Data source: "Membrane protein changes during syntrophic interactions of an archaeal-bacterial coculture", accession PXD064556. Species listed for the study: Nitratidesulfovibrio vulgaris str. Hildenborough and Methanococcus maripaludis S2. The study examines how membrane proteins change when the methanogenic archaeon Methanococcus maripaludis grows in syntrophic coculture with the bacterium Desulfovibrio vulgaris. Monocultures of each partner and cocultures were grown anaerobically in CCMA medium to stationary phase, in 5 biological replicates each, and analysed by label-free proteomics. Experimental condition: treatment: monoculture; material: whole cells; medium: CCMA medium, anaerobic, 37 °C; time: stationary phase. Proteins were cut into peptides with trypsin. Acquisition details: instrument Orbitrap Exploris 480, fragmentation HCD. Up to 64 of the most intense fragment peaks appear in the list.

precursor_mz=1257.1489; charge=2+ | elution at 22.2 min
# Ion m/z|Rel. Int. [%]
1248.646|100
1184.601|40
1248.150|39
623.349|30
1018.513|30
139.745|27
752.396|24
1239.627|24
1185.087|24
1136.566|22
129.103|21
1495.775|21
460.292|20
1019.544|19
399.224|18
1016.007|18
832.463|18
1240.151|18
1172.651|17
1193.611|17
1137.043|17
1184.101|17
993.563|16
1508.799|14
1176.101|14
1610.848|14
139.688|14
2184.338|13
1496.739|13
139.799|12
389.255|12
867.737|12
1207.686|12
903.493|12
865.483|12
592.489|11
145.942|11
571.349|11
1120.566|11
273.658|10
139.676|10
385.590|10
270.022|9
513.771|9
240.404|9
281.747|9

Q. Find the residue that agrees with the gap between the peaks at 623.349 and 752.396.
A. The interval measures 129.047 and matches glutamate (E), residue mass 129.043.

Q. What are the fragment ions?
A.
ion	m/z
y3	389.255
y4	460.292
y5	623.349
y6	752.396
y7	865.483
y8	993.563
y13	1495.775
y20^2+	1136.566
b5	571.349
b7	832.463
b8	903.493
b9	1018.513
b21^2+	1184.101
y1-H2O	129.103
precursor-H2O^2+	1248.150
precursor-NH3^2+	1248.646
b21^2+ isotope	1184.601

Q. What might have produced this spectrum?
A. {"LKELSNFADSSDVNKIEYANKK": "99%"}

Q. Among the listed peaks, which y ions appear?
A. y3, y4, y5, y6, y7, y8, y13 and y20.